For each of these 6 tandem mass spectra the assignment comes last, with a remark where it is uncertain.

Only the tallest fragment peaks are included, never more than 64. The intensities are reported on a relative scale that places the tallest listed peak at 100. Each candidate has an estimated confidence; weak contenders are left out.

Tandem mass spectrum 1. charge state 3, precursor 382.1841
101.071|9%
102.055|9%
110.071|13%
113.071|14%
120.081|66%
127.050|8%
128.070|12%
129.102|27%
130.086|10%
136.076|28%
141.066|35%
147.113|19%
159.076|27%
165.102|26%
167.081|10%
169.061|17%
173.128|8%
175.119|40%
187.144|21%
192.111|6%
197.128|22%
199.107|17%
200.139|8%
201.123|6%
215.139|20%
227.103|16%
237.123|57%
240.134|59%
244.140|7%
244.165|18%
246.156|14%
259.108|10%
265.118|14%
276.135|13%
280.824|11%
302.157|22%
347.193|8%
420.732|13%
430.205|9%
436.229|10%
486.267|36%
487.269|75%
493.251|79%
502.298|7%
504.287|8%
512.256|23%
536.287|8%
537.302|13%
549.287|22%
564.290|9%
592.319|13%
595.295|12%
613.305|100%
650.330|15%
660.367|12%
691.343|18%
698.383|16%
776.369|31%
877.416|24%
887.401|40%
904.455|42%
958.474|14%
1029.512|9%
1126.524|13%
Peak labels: y1 at 175.119 | y2 at 246.156 | y3^2+ at 192.111 | y4 at 512.256 | y5 at 613.305 | y6 at 776.369 | y7 at 877.416 | b2 at 169.061 | y5-H2O at 595.295 | y7-H2O^2+ at 430.205 | y8-H2O at 958.474 | y9-H2O at 1029.512 | a2 at 141.066 | a3 at 240.134 | imm(E) at 102.055 | imm(H) at 110.071 | imm(Y) at 136.076
Suggested sequence: D[-18.0106]AVTYTEHAR
Confidence: moderate
Runners-up: DAVT[-18.0106]YTEHAR [very weak]
These differ only in where the modification sits.

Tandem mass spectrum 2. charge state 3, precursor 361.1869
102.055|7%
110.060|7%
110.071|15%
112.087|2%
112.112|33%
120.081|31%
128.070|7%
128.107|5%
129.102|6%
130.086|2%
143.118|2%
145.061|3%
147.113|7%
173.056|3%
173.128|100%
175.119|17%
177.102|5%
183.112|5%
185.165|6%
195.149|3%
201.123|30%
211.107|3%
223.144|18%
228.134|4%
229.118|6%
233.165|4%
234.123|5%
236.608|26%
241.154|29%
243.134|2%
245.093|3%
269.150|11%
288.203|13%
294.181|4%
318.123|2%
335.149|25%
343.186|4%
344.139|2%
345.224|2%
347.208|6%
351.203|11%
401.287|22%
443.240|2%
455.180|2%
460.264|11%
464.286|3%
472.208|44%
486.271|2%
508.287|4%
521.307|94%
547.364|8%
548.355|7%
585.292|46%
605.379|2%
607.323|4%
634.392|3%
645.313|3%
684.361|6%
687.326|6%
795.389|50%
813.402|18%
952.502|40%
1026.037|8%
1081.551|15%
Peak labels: y1 at 175.119 | y2 at 335.149 | y3 at 472.208 | y3^2+ at 236.608 | y4 at 585.292 | y5 at 684.361 | y6 at 813.402 | b2 at 269.150 | y2-NH3 at 318.123 | y3-NH3 at 455.180 | y6-H2O at 795.389 | a1 at 128.070 | a2 at 241.154 | p at 1081.551 | imm(E) at 102.055 | imm(H) at 110.071 | imm(R-NH3) at 112.087
Suggested sequence: [+26.0157]-ELEVIHC[+57.0215]R
Confidence: strong
Runners-up: -
PTMs: an acetaldehyde adduct on the N-terminus and carbamidomethylation on C7
Calculated monoisotopic mass: 1080.5386 Da

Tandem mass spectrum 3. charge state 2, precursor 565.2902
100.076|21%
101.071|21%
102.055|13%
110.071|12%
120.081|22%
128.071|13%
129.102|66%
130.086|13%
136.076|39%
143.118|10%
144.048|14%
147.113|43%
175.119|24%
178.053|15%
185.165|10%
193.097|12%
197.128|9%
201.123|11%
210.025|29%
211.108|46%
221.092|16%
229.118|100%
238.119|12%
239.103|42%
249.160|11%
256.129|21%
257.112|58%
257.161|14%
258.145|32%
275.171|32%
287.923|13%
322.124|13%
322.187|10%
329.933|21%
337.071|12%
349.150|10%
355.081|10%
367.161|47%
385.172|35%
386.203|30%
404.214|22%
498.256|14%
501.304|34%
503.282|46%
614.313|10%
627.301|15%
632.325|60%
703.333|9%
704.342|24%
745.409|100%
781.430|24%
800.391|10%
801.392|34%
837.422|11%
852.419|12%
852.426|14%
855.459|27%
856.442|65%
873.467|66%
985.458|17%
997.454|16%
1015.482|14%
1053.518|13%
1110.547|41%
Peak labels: y1 at 147.113 | y2 at 275.171 | y3 at 404.214 | y4 at 503.282 | y5 at 632.325 | y6 at 745.409 | y7 at 873.467 | b2 at 257.112 | b3 at 385.172 | b4 at 498.256 | b5 at 627.301 | y1-H2O at 129.102 | y1-NH3 at 130.086 | y2-H2O at 257.161 | y2-NH3 at 258.145 | y3-H2O at 386.203 | y5-H2O at 614.313 | y7-H2O at 855.459 | y7-NH3 at 856.442 | b2-H2O at 239.103 | b3-H2O at 367.161 | a1 at 128.071 | a2 at 229.118 | imm(Q) at 101.071 | imm(E) at 102.055
Suggested sequence: [+26.0157]-ETQLEVEQK
Confidence: strong
Runners-up: -
PTMs: an acetaldehyde adduct on the N-terminus
Calculated monoisotopic mass: 1128.5663 Da

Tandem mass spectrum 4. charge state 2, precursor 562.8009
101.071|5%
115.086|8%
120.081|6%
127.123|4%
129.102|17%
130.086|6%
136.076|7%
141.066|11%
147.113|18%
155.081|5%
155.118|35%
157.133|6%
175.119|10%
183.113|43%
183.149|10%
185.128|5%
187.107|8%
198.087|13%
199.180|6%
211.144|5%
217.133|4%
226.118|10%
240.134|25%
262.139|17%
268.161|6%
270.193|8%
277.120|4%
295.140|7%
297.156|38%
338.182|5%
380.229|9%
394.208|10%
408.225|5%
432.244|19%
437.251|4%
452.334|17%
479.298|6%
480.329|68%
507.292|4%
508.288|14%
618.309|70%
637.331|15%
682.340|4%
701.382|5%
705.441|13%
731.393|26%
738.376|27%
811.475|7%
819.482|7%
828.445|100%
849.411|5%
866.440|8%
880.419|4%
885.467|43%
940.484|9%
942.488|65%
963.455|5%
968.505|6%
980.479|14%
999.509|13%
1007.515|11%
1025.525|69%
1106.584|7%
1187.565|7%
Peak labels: y1 at 147.113 | y2 at 262.139 | y4 at 432.244 | y6 at 618.309 | y7 at 731.393 | y8 at 828.445 | y9 at 885.467 | y10 at 942.488 | y11 at 999.509 | b2 at 183.113 | b3 at 240.134 | b4 at 297.156 | b5 at 394.208 | b6 at 507.292 | y1-H2O at 129.102 | y1-NH3 at 130.086 | a2 at 155.118 | a6 at 479.298 | internal-GP at 155.081 | internal-PL-CO at 183.149 | internal-PL at 211.144
Suggested sequence: [+26.0157]-VGGGPLGEGLDK
Confidence: moderate
Runners-up: -

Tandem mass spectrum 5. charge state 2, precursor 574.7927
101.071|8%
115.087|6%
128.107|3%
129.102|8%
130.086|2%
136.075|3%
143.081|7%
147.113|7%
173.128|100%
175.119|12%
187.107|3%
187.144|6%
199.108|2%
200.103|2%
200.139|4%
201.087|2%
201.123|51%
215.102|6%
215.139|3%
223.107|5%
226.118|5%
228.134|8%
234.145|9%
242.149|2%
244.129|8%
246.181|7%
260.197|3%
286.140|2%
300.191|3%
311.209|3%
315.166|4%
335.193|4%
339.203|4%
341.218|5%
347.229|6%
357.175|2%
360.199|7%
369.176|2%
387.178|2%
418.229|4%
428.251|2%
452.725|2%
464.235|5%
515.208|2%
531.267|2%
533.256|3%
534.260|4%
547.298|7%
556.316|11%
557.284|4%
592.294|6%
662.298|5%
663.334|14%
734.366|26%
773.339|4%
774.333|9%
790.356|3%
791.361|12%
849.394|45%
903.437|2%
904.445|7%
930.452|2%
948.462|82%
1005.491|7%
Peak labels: y1 at 147.113 | y2 at 234.145 | y3 at 335.193 | y4 at 464.235 | y5 at 592.294 | y6 at 663.334 | y7 at 734.366 | y8 at 849.394 | y9 at 948.462 | b2 at 201.123 | b3 at 300.191 | y1-H2O at 129.102 | y1-NH3 at 130.086 | y9-H2O at 930.452 | a2 at 173.128 | internal-AA-CO at 115.087 | internal-AA at 143.081 | internal-VD-CO at 187.107 | internal-AQ at 200.103 | internal-VD at 215.102 | internal-VDA at 286.140 | internal-VDAA at 357.175 | imm(Q) at 101.071
Suggested sequence: TVVDAAQQ[+0.9840]TSK
Confidence: strong
Runners-up: -
PTMs: deamidation on Q8
Calculated monoisotopic mass: 1147.5721 Da

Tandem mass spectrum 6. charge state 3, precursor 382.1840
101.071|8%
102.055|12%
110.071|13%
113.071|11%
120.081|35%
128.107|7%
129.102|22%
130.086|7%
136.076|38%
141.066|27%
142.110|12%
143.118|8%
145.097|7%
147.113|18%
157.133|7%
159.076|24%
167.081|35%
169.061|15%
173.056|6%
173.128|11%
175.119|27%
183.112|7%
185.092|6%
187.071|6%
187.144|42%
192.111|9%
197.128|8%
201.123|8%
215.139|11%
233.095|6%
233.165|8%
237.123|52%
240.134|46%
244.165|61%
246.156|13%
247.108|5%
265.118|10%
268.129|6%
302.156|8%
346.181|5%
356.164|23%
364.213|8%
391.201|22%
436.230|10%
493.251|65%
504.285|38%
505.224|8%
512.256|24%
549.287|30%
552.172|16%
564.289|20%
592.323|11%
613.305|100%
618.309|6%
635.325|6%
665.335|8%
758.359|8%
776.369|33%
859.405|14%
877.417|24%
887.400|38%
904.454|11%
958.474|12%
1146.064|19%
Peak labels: y1 at 175.119 | y2 at 246.156 | y3^2+ at 192.111 | y4 at 512.256 | y5 at 613.305 | y6 at 776.369 | y7 at 877.417 | b2 at 169.061 | b3 at 268.129 | y6-H2O at 758.359 | y7-H2O at 859.405 | y8-H2O at 958.474 | a2 at 141.066 | a3 at 240.134 | imm(E) at 102.055 | imm(H) at 110.071 | imm(Y) at 136.076
Suggested sequence: D[-18.0106]AVTYTEHAR
Confidence: moderate
Runners-up: DAVT[-18.0106]YTEHAR [very weak]
These differ only in where the modification sits.

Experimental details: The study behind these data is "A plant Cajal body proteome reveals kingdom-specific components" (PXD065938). Derived from Nicotiana benthamiana. The study isolates plant Cajal bodies from Nicotiana benthamiana leaves by fluorescence-activated nuclei and particle sorting of coilin-GFP-labelled particles and profiles them by label-free proteomics against nuclear input and negative-control samples. TurboID proximity labelling with Cajal body proteins as baits, against free TurboID, complements the isolated proteome. The deposited runs are search-engine peak list partitions, each pooling spectra from all samples of one experiment. Proteins were digested with trypsin. Multiply charged fragments may be listed at their singly charged m/z, since the data were charge-deconvoluted.